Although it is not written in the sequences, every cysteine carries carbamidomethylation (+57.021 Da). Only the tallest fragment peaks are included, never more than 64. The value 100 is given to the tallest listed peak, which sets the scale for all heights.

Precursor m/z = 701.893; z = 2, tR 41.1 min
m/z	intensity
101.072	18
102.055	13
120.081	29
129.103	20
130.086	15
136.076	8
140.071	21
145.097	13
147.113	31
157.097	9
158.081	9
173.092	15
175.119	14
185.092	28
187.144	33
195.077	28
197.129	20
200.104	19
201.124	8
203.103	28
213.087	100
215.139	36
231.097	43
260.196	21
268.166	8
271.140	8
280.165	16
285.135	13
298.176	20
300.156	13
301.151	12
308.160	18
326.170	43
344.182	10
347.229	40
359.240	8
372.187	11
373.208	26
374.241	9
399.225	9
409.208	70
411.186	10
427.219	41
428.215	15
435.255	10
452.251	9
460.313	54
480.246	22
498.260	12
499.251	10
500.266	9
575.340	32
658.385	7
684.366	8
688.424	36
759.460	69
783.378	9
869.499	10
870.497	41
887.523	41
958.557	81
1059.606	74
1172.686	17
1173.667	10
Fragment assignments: y1 +K (147.113); y2 +L (260.196); y3 +S (347.229); y4 +L (460.313); y5 +D (575.340); y6 +L (688.424); y7 +A (759.460); y8 +Q (887.523); y9 +A (958.557); y10 +T (1059.606); y11 +L (1172.686); b2 +ET (231.097); b3 +L (344.182); y1-H2O (129.103); y1-NH3 (130.086); y8-NH3 (870.497); y8-H2O++ (435.255); b2-H2O (213.087); b3-H2O (326.170); b4-H2O (427.219); b5-H2O (498.260); a1 (102.055); a2 (203.103); internal TA-CO (145.097); internal TA (173.092); internal TL-CO (187.144); internal TL-H2O (197.129); internal AQ (200.104); internal LS (201.124); internal TL (215.139); internal AQA (271.140); internal ALD (300.156); internal TAQ (301.151); internal TAQA (372.187); internal QALD (428.215); Imm-Q (101.072)
Candidate peptides:
  ETLTAQALDLSLK	99%
Formula: C61H107N15O22 | Calculated monoisotopic mass: 1401.7715 Da | Share of listed intensity explained: 71% | Backbone bonds with an ion: 11 of 12 | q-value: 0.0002

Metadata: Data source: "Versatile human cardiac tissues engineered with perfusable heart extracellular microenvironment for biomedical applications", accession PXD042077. The sample was sourced from Sus scrofa domesticus. Experimental condition: material: decellularized heart extracellular matrix hydrogel. Proteolysis: trypsin. The measurements used Q Exactive HF as the mass spectrometer and HCD for fragmentation.